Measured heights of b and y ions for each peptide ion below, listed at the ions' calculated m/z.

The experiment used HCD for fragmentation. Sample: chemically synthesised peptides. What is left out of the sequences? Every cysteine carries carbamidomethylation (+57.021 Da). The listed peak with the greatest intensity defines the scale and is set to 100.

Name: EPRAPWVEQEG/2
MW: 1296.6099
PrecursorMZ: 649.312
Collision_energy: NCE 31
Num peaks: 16
205.082 23 y2+
227.103 4 b2+
333.140 19 y3+
369.190 3 b6++
383.204 14 b3+
418.724 11 b7++
454.241 17 b4+
462.183 5 y4+
483.246 12 b8++
547.275 17 b9++
551.294 4 b5+
611.796 8 b10++
737.373 40 b6+
836.441 100 b7+
965.484 62 b8+
1093.542 23 b9+

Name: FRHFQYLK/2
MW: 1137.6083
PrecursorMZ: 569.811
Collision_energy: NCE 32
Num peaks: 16
147.113 57 y1+
260.197 28 y2+
304.177 12 b2+
358.685 100 b5++
423.260 14 y3+
440.217 78 b6++
441.236 11 b3+
496.277 3 y7++
496.759 14 b7++
551.319 5 y4+
588.304 14 b4+
698.387 6 y5+
716.363 64 b5+
835.446 12 y6+
879.426 68 b6+
992.510 40 b7+

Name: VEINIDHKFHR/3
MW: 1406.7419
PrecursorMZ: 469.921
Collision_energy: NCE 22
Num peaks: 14
175.119 2 y1+
229.118 27 b2+
342.202 1 b3+
362.704 9 y5++
420.217 2 y6++
456.245 2 b4+
459.246 2 y3+
476.759 3 y7++
533.781 20 y8++
587.341 1 y4+
590.323 100 y9++
654.844 46 y10++
724.400 2 y5+
839.427 1 y6+

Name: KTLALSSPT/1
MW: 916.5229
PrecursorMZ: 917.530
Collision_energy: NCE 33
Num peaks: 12
120.066 2 y1+
217.118 67 y2+
230.150 15 b2+
304.150 17 y3+
343.234 16 b3+
414.271 56 b4+
504.266 3 y5+
527.355 90 b5+
575.304 6 y6+
614.387 52 b6+
701.419 100 b7+
798.472 5 b8+

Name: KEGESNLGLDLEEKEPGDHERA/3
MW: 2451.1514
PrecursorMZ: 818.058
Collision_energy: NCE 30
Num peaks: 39
246.156 5 y2+
258.145 6 b2+
315.166 3 b3+
375.199 3 y3+
391.183 14 y7++
444.209 4 b4+
512.258 31 y4+
519.752 6 y9++
522.254 3 b10++
584.273 6 y10++
627.284 3 y5+
645.284 4 b6+
648.794 3 y11++
684.306 5 y6+
705.336 14 y12++
758.368 8 b7+
762.850 4 y13++
771.886 1 b14++
781.359 100 y7+
815.389 5 b8+
819.392 1 y14++
836.407 23 b15++
847.903 9 y15++
904.445 4 y16++
910.401 23 y8+
928.473 5 b9+
961.466 1 y17++
970.958 3 b18++
1004.982 6 y18++
1038.496 10 y9+
1039.487 3 b19++
1043.500 16 b10+
1098.014 12 y20++
1156.584 4 b11+
1162.536 8 y21++
1167.539 6 y10+
1285.627 4 b12+
1296.582 3 y11+
1414.670 4 b13+

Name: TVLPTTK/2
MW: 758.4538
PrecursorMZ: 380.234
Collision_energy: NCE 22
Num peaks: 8
201.123 43 b2+
248.160 3 y2+
280.176 5 y5++
314.207 4 b3+
349.208 2 y3+
446.261 34 y4+
559.345 100 y5+
658.413 7 y6+

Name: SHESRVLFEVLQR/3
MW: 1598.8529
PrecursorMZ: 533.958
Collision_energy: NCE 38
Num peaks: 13
175.119 27 y1+
225.098 90 b2+
299.141 2 b5++
354.141 16 b3+
441.173 4 b4+
515.330 2 y4+
580.351 11 y9++
623.867 64 y10++
644.373 2 y5+
688.388 100 y11++
756.918 1 y12++
791.441 2 y6+
904.525 2 y7+

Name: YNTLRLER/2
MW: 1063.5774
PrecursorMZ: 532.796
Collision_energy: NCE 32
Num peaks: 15
175.119 100 y1+
278.114 34 b2+
287.177 3 y4++
304.162 7 y2+
343.719 8 y5++
379.161 9 b3+
394.243 12 y6++
417.246 18 y3+
451.264 13 y7++
573.347 2 y4+
648.346 9 b5+
686.431 2 y5+
761.430 4 b6+
787.478 4 y6+
890.473 52 b7+

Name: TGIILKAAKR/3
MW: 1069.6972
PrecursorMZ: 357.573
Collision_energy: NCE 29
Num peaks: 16
159.076 25 b2+
175.119 28 y1+
223.148 7 y4++
272.160 14 b3+
287.195 29 y5++
303.214 9 y2+
343.737 61 y6++
374.251 22 y3+
385.245 4 b4+
400.279 72 y7++
445.288 100 y4+
456.821 27 y8++
485.332 65 y9++
573.383 100 y5+
686.467 82 y6+
799.551 20 y7+